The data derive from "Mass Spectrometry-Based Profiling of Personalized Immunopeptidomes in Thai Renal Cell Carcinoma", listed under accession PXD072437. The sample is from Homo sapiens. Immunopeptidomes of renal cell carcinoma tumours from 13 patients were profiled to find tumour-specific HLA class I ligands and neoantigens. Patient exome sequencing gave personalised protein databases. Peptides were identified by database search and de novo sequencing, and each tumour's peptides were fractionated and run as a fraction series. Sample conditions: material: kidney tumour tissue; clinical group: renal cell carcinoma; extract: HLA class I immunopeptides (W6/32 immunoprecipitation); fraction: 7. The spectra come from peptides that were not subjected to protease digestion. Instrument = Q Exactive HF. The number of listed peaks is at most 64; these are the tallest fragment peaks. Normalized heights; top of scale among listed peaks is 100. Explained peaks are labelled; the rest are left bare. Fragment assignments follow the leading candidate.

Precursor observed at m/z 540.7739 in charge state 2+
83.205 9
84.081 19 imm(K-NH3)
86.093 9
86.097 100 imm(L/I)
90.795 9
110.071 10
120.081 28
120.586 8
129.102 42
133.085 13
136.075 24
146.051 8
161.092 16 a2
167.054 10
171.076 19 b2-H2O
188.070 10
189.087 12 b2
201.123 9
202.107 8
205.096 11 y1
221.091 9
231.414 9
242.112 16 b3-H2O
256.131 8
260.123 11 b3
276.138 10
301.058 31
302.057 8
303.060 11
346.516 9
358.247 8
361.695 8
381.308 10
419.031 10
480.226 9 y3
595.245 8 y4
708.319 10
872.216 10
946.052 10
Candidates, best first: {"TSAILDM[Oxidation]KW": "near certain, 99%"}
PTMs: oxidation on M7
Formula: C48H77N11O15S
Calculated mass: 1079.5321 Da
Mass error: +1.0 ppm
Bond coverage: 5 of 8
Protein match: Diphthine methyltransferase (DPH7, Q9BTV6)
Protein positions: 88-96
Protein's organism: Homo sapiens
Order not fixed by the main ion series: T1-S2, M7-K8